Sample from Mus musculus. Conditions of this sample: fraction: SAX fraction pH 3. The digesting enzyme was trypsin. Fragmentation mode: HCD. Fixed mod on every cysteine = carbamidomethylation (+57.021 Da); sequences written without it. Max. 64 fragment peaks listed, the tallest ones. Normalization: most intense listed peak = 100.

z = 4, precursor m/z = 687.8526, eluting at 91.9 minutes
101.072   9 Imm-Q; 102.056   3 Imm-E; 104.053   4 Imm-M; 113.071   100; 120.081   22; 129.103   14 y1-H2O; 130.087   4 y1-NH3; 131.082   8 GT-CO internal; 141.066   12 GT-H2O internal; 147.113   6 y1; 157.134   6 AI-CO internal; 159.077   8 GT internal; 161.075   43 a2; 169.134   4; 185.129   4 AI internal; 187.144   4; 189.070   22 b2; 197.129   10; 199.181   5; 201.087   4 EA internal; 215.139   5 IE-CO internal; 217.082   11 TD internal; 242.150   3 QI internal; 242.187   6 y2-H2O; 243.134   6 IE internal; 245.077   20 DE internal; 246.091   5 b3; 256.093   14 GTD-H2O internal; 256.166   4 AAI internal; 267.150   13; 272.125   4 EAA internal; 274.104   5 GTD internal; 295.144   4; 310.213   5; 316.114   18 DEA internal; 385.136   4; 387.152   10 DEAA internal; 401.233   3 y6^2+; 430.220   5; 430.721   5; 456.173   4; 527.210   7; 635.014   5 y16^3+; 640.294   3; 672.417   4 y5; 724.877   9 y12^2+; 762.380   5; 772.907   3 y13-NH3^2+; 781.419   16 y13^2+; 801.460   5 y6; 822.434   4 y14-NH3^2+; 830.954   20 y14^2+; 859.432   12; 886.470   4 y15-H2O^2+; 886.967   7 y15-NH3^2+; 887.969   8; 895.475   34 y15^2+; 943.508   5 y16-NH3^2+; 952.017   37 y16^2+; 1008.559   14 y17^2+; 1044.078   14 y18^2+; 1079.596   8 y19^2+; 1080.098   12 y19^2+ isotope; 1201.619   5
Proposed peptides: {"GMGTDEAAIIEVLSSRTSEERQQIK": "99%"}
Mods: none; Error: +1.9 ppm; Share of listed intensity explained: 67%; Neutral mass: 2747.381 Da